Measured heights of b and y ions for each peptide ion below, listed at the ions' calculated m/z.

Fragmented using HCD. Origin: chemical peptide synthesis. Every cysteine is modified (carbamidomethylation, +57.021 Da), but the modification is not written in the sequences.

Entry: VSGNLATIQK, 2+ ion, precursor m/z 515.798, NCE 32
```
147.113[16] (y1)
187.108[49] (b2)
244.129[2] (b3)
275.171[24] (y2)
337.216[1] (y6++)
358.172[9] (b4)
388.255[17] (y3)
394.237[1] (y7++)
466.264[2] (y9++)
471.256[5] (b5)
489.303[37] (y4)
560.340[71] (y5)
673.424[29] (y6)
787.467[14] (y7)
844.489[85] (y8)
931.521[100] (y9)
```

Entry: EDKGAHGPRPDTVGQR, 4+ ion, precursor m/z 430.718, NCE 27
```
175.119[8] (y1)
360.199[92] (y3)
407.215[16] (y11+++)
449.901[12] (y13+++)
459.267[12] (y4)
492.599[12] (y14+++)
513.278[40] (y9++)
523.262[4] (b10++)
530.941[12] (y15+++)
541.789[100] (y10++)
560.315[20] (y5)
631.300[12] (b12++)
674.347[4] (y13++)
```

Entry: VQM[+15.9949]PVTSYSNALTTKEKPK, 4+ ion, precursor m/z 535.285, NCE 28
```
147.113[6] (y1)
228.134[20] (b2)
244.166[17] (y2)
251.155[3] (y4++)
372.261[3] (y3)
375.170[26] (b3)
406.235[3] (y11+++)
460.589[9] (y12+++)
472.222[14] (b4)
472.792[4] (y8++)
489.600[6] (y13+++)
508.311[10] (y9++)
523.282[4] (y14+++)
565.332[20] (y10++)
571.291[23] (b5)
608.848[100] (y11++)
632.324[12] (b17+++)
637.668[3] (y17+++)
664.675[3] (b18+++)
672.339[9] (b6)
680.354[3] (y18+++)
690.380[65] (y12++)
730.446[3] (y6)
733.896[70] (y13++)
759.371[10] (b7)
784.420[90] (y14++)
831.493[14] (y7)
882.481[3] (y16++)
944.578[7] (y8)
1015.615[3] (y9)
```

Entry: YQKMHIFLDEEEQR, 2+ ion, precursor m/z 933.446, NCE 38
```
175.119[36] (y1)
292.129[46] (b2)
303.178[58] (y2)
420.224[4] (b3)
432.220[19] (y3)
551.265[27] (b4)
561.263[20] (y4)
688.324[11] (b5)
690.305[76] (y5)
787.885[4] (y12++)
801.408[6] (b6)
805.332[25] (y6)
918.416[33] (y7)
1065.485[100] (y8)
1178.569[63] (y9)
1315.628[56] (y10)
1446.668[26] (y11)
1574.763[7] (y12)
```

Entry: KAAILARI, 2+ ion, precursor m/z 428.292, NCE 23
```
200.139[17] (b2)
271.176[8] (b3)
288.203[2] (y2)
359.240[13] (y3)
362.745[8] (b7++)
384.261[11] (b4)
472.324[36] (y4)
497.345[5] (b5)
568.382[1] (b6)
585.408[22] (y5)
656.445[81] (y6)
727.482[100] (y7)
```

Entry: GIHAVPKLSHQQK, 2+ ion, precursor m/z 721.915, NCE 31
```
147.113[3] (y1)
275.171[2] (y2)
308.172[37] (b3)
379.209[53] (b4)
403.230[3] (y3)
478.277[52] (b5)
584.833[3] (b11++)
627.321[4] (y5)
636.862[27] (y11++)
648.862[7] (b12++)
965.553[100] (y8)
1064.621[17] (y9)
1135.658[25] (y10)
1168.659[3] (b11)
```

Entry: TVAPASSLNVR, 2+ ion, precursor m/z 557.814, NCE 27
```
175.119[1] (y1)
201.123[45] (b2)
272.160[18] (b3)
388.230[2] (y3)
422.238[100] (y8++)
457.756[57] (y9++)
501.314[2] (y4)
588.346[5] (y5)
675.378[17] (y6)
746.416[15] (y7)
843.468[63] (y8)
914.505[35] (y9)
```

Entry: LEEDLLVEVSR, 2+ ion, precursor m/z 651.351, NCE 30
```
175.119[9] (y1)
243.134[67] (b2)
262.151[9] (y2)
361.219[14] (y3)
372.177[10] (b3)
487.203[23] (b4)
490.262[47] (y4)
589.330[85] (y5)
600.288[15] (b5)
702.414[82] (y6)
713.372[7] (b6)
812.440[1] (b7)
815.499[31] (y7)
930.525[44] (y8)
1059.568[100] (y9)
1188.611[16] (y10)
```

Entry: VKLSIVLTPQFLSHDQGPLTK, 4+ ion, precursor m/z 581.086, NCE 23
```
228.171[2] (b2)
320.723[2] (b6++)
377.265[4] (b7++)
427.789[9] (b8++)
428.287[5] (b4)
489.925[62] (y13+++)
491.751[1] (y9++)
523.607[11] (y14+++)
541.371[6] (b5)
548.293[2] (y10++)
621.828[7] (y11++)
640.439[14] (b6)
643.377[2] (y6)
685.857[4] (y12++)
734.383[100] (y13++)
753.523[13] (b7)
784.907[19] (y14++)
841.449[11] (y15++)
854.571[12] (b8)
```

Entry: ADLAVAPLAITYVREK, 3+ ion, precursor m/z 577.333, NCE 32
```
147.113[5] (y1)
187.071[13] (b2)
300.155[31] (b3)
371.193[11] (b4)
398.222[9] (y6++)
432.257[4] (y3)
470.261[2] (b5)
490.282[5] (y8++)
531.325[6] (y4)
546.824[4] (y9++)
595.351[100] (y10++)
630.869[46] (y11++)
680.403[22] (y12++)
694.388[14] (y5)
715.922[16] (y13++)
772.464[3] (y14++)
795.436[40] (y6)
908.520[28] (y7)
979.557[28] (y8)
1092.641[11] (y9)
1189.694[23] (y10)
1260.731[4] (y11)
```

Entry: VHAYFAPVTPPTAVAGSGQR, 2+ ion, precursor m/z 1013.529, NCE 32
```
175.119[5] (y1)
237.135[45] (b2)
308.172[57] (b3)
471.235[20] (b4)
575.290[4] (y6)
618.303[22] (b5)
674.358[4] (y7)
689.341[42] (b6)
704.881[3] (y15++)
885.462[3] (b8)
943.496[5] (y10)
1040.548[43] (y11)
1141.596[13] (y12)
1240.664[5] (y13)
1337.717[100] (y14)
1408.754[31] (y15)
1555.823[20] (y16)
1718.886[12] (y17)
1789.923[9] (y18)
```

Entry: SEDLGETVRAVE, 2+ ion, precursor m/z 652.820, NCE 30
```
148.060[11] (y1)
217.082[41] (b2)
247.129[5] (y2)
332.109[100] (b3)
445.193[7] (b4)
474.267[11] (y4)
494.241[7] (b9++)
502.214[4] (b5)
529.759[6] (b10++)
573.336[10] (y5)
631.257[2] (b6)
674.383[24] (y6)
803.426[14] (y7)
860.447[72] (y8)
973.531[13] (y9)
987.474[3] (b9)
1058.511[8] (b10)
1088.558[21] (y10)
1157.580[3] (b11)
```

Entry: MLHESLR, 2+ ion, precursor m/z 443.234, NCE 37
```
175.119[58] (y1)
288.203[9] (y2)
321.172[87] (y5++)
375.235[52] (y3)
377.714[6] (y6++)
382.191[6] (b3)
504.278[100] (y4)
641.337[65] (y5)
754.421[13] (y6)
```

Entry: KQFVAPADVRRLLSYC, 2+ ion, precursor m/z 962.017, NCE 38
```
179.048[87] (y1)
257.161[70] (b2)
342.112[36] (y2)
404.229[83] (b3)
429.144[6] (y3)
503.298[36] (b4)
533.795[100] (y8++)
574.335[51] (b5)
591.308[9] (y9++)
634.865[9] (b11++)
675.353[47] (y11++)
691.407[9] (b12++)
710.872[23] (y12++)
747.949[4] (b13++)
760.406[15] (y13++)
791.465[17] (b14++)
811.413[45] (y6)
833.940[30] (y14++)
857.452[34] (b8)
872.996[13] (b15++)
897.970[15] (y15++)
956.520[4] (b9)
967.514[11] (y7)
1066.583[79] (y8)
1112.621[6] (b10)
1349.699[32] (y11)
1420.737[19] (y12)
1666.873[4] (y14)
```